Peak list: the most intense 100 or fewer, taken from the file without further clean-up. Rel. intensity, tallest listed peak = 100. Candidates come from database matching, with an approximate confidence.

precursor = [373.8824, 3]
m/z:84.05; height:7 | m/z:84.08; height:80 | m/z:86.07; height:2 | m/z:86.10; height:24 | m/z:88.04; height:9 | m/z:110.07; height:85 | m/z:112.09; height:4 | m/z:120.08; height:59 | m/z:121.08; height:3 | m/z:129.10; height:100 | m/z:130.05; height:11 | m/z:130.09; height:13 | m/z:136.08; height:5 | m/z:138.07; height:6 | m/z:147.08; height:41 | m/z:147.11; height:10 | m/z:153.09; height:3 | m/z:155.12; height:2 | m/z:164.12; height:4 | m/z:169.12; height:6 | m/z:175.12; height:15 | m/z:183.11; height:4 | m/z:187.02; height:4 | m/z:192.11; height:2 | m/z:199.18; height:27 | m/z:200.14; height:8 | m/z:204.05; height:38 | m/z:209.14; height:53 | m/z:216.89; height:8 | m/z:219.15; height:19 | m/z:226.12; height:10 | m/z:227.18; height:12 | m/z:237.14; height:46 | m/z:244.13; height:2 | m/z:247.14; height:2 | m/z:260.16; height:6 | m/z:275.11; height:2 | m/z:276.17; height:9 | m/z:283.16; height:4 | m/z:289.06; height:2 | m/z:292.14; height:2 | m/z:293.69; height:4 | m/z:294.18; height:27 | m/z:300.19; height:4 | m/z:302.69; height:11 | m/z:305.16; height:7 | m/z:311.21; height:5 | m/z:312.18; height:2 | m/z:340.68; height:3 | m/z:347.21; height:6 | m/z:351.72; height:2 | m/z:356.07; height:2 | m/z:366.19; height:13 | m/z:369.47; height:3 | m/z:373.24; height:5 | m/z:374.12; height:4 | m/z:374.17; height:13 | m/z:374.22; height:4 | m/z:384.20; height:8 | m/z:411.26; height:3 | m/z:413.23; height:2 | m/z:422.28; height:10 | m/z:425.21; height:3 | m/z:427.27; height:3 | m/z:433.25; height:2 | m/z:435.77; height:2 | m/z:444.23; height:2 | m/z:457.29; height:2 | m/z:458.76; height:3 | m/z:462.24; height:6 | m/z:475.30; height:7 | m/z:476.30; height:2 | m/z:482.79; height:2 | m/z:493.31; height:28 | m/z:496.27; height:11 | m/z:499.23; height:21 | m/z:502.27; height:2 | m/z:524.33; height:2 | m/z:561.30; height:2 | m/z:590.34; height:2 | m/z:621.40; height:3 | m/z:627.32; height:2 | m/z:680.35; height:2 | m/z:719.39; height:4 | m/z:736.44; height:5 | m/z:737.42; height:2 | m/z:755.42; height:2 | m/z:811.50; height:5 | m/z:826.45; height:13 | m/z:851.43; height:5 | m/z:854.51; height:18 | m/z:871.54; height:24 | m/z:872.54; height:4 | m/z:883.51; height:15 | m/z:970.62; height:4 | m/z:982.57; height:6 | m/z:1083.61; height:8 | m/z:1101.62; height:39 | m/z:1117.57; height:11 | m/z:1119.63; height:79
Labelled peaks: immonium K-NH3 (84.08) | immonium D (88.04) | immonium H (110.07) | immonium F (120.08) | immonium F+i (121.08) | y1-H2O (129.10) | y1-NH3 (130.09) | y1 (147.11) | a2 (209.14) | b2 (237.14) | y2-H2O (276.17) | y2 (294.18) | y5-NH3²⁺ (302.69) | b5-H2O²⁺ (305.16) | y5²⁺ (311.21) | b6-H2O²⁺ (340.68) | AKF internal (347.21) | b3-H2O (366.19) | b3 (384.20) | y3 (422.28) | y7-H2O²⁺ (433.25) | FDKA internal (462.24) | y4-H2O (475.30) | y4-NH3 (476.30) | y8-H2O²⁺ (482.79) | y4 (493.31) | b4 (499.23) | y5 (621.40) | b5 (627.32) | b6-H2O (680.35) | y6 (736.44) | b7 (826.45) | y7 (883.51) | y8 (982.57) | precursor (1119.63)
Suggested sequence: HVFDKAKFK
Assignment confidence: almost certain
Next best: none found
Formula: C54H82N14O12; Share of listed intensity explained: 60%; Protein: TIMELESS-interacting protein (TIPIN, Q9BVW5); Protein positions: 83-91; Neutral mass: 1118.625 Da; Order taken from the database: none

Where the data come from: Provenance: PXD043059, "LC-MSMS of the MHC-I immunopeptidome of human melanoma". Organism(s): Homo sapiens. The sample: extract: MHC class I immunoprecipitated peptides. No protease was used to prepare these peptides. Acquired on orbitrap.